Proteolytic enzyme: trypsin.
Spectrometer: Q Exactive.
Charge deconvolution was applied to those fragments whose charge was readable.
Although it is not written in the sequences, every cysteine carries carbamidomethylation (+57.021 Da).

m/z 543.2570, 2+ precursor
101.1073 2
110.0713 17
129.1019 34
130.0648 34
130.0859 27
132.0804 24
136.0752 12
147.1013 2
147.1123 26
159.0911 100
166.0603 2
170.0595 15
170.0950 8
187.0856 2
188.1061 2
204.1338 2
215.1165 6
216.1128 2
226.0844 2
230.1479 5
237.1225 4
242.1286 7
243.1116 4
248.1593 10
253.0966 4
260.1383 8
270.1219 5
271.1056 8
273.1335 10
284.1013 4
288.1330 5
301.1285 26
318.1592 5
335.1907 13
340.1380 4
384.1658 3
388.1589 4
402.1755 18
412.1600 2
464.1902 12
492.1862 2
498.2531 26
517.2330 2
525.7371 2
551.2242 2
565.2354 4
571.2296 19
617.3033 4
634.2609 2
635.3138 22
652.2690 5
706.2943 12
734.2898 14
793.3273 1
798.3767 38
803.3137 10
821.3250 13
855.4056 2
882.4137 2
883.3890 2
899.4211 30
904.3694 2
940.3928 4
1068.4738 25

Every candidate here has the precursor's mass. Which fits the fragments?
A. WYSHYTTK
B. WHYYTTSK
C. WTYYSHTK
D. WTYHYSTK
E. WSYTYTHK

Answer: D, WTYHYSTK. Matching the b and y ions to the spectrum gives 3 for A, 3 for B, 7 for C, 9 for D and 2 for E.

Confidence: 0.99
Peaks accounted for: imm(K) 101.1073 | imm(H) 110.0713 | y1-H2O 129.1019 | y1-NH3 130.0859 | imm(Y) 136.0752 | y1 147.1123 | imm(W) 159.0911 | y2-H2O 230.1479 | y2 248.1593 | a2 260.1383 | b2-H2O 270.1219 | internal-YH-CO 273.1335 | b2 288.1330 | internal-YH 301.1285 | y5 2+ 318.1592 | y3 335.1907 | internal-TYH-H2O 384.1658 | internal-HYS 388.1589 | internal-TYH 402.1755 | internal-YHY 464.1902 | y4 498.2531 | internal-YHYS 551.2242 | internal-TYHY 565.2354 | y5-H2O 617.3033 | y5 635.3138 | y6 798.3767 | y7 899.4211